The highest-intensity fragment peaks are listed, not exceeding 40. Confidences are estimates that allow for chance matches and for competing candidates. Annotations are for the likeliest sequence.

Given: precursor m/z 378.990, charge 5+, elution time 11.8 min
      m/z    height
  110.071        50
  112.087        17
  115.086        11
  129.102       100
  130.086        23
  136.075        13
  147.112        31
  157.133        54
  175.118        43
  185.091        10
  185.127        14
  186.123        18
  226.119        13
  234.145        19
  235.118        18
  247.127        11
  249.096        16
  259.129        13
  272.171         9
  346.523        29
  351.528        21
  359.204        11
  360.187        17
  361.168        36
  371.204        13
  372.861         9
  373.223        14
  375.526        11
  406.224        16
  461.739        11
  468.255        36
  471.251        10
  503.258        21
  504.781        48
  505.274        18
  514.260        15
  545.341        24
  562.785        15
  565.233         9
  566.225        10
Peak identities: y1 = 147.112, y2 = 234.145, y3 = 371.204, y4 = 468.255, y7^2 = 406.224, y9^2 = 514.260, y10^2 = 562.785, y10^3 = 375.526, b2 = 185.127, y1-H2O = 129.102, y1-NH3 = 130.086, y4-NH3^2 = 226.119, y8-H2O^2 = 461.739, a2 = 157.133, immonium H = 110.071
ID: ALQHTESPSETNKPHSK 99%
Mods: none; Elemental formula: C79H127N25O29; Calculated monoisotopic mass: 1889.9232 Da; Share of listed intensity explained: 48%; Bonds covered: 8 of 16; From protein: E3 ubiquitin-protein ligase TRIP12 (TRIP12, Q14669); Taxon: Homo sapiens; Precursor neutral mass: 1889.914 Da; Residues the ladder does not order: A1-L2, Q3-S7, S9-E10, T11-K13

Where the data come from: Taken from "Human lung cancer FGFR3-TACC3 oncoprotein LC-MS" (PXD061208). Organism of origin: Homo sapiens. Sample conditions: strain: A549; material: cell lysate immunoprecipitate; genotype: FGFR3 overexpression; extract: anti-FLAG immunoprecipitation. Protease for the digest: trypsin. Peptides were fragmented with HCD and the spectra were recorded on Orbitrap Exploris 480.